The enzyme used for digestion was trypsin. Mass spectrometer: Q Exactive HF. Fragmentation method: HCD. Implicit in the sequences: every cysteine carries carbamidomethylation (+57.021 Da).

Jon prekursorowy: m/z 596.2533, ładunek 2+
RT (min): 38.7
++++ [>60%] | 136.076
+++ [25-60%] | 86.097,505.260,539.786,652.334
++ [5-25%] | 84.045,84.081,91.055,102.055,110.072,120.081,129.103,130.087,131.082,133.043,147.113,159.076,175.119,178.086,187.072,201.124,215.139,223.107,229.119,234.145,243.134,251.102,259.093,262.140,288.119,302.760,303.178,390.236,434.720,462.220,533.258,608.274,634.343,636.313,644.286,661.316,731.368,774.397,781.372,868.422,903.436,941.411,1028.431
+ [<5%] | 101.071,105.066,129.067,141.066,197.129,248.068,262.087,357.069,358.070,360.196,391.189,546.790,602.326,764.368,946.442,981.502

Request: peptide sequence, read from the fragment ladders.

Neutral mass 1190.492 Da (precursor m/z 596.2533, 2+).

Take water plus a proton (19.018) as the start and read the y series from the C-terminus:
y1 147.113: +128.095 = K
y2 234.145: +87.032 = S
y(n) 390.236: +156.091 = possibly R, or G + V
y(n) 505.260: +115.024 = D
y(n) 652.334: +147.074 = F
y(n) 781.372: +129.038 = E
y(n) 941.411: +160.039 = C(+57.02)
y(n) 1028.431: +87.020 = S
Intact peptide (MH+) less the final y ion: 163.07 = Y

So far the sequence reads YSCEFD(156.091 Da)SK, with masses in place of the unread parts.

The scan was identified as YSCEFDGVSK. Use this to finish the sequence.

The gap of 156.091 is GV, calculated 156.090.
Peptide mass: 1190.491 Da (calculated).

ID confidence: 99%
Peak identities:
imm. E-H2O: 84.045
imm. K-NH3: 84.081
imm. E: 102.055
imm. F: 120.081
y1-H2O: 129.103
y1-NH3: 130.087
imm. C(cam): 133.043
imm. Y: 136.076
y1: 147.113
a2: 223.107
y2: 234.145
b2: 251.102
y4: 390.236
y7(2+): 391.189
y5: 505.260
y6: 652.334
y7: 781.372
y8: 941.411
y9: 1028.431
Probably co-isolated: TGEELQAAEDK (2+), giving b2 159.076, y2 262.140, b3 288.119, y4 462.220, y5 533.258, y6 661.316, y7 774.397, y8 903.436